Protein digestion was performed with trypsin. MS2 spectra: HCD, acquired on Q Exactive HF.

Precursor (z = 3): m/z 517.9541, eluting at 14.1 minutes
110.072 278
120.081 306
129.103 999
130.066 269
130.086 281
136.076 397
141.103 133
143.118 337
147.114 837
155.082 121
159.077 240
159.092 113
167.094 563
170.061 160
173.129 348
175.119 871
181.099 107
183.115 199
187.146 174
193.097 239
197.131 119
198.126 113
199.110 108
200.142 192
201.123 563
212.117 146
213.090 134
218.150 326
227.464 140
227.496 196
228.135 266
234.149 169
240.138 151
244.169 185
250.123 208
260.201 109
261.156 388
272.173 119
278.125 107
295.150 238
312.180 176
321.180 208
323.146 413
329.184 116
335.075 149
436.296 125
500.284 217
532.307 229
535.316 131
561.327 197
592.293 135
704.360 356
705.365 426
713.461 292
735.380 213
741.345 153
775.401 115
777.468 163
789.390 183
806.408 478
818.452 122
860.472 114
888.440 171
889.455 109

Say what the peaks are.
ion	m/z
y1-H2O	129.103
y1-NH3	130.086
y1	147.114
y2-H2O	200.142
y2-NH3	201.123
y2	218.150
y3-NH3	329.184
b4	436.296
y5	532.307
y6	704.360
y7	775.401
b7	777.468
y8	889.455

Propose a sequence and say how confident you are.
1. KPPLLNNAD[Carbamidomethyl]SVQAK	high, 90%

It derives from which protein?
Poly [ADP-ribose] polymerase 1 (PARP1, P09874), residues 748 to 761.

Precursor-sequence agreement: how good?
From the calculated m/z, 517.9545, an error of -0.8 ppm follows.